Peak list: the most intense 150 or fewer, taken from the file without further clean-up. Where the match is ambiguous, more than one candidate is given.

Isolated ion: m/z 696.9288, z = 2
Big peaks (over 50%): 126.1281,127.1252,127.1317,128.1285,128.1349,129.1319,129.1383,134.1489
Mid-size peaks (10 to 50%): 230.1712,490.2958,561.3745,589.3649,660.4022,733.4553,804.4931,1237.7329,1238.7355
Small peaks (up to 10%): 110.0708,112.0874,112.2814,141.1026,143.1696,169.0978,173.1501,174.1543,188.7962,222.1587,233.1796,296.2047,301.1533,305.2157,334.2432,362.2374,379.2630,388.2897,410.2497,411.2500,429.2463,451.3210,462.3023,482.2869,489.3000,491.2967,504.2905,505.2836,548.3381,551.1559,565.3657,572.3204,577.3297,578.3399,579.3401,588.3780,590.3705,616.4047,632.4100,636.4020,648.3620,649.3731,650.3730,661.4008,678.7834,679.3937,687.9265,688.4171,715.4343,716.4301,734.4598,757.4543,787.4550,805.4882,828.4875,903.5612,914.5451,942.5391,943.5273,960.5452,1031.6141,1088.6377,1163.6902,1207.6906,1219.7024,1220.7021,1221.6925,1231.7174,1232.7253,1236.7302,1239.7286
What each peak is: reporter = 126.1281; reporter = 127.1252; reporter = 127.1317; reporter = 128.1285; reporter = 128.1349; reporter = 129.1319; reporter = 129.1383; reporter = 134.1489; AP-CO internal = 141.1026; AP internal = 169.0978; tag ion = 305.2157; a1+ = 334.2432; b1+ = 362.2374; y1+ = 451.3210; a2+ = 462.3023; b2+ = 490.2958; b2+ 13C = 491.2967; y2-NH3+ = 548.3381; a3+ = 561.3745; y2+ = 565.3657; b3+ = 589.3649; b3+ 13C = 590.3705; a4+ = 632.4100; y3+ = 636.4020; b4+ = 660.4022; b4+ 13C = 661.4008; p-H2O++ = 687.9265; p-NH3++ = 688.4171; y4-NH3+ = 716.4301; y4+ = 733.4553; y4+ 13C = 734.4598; b5+ = 757.4543; y5+ = 804.4931; b6+ = 828.4875; y6+ = 903.5612; a7+ = 914.5451; b7+ = 942.5391; y7+ = 1031.6141
Assignment: [TMTpro]-GQVAPANK[TMTpro] - 0.99
Modifications: a TMTpro tag on the N-terminus and a TMTpro tag on K8; Precursor error: +3.5 ppm; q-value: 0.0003; Protein: Synaptopodin (Synpo, Q8CC35); Protein positions: 587-594; Protein's organism: Mus musculus; Order taken from the database: none

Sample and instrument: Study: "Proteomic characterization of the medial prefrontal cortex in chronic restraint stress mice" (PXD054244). The sample is from Mus musculus. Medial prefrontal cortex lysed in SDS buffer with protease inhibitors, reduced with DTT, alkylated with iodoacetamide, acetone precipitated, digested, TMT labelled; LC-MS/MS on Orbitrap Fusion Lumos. Experimental condition: material: medial prefrontal cortex. The proteins were cleaved with trypsin. Note that the instrument was Orbitrap Fusion Lumos.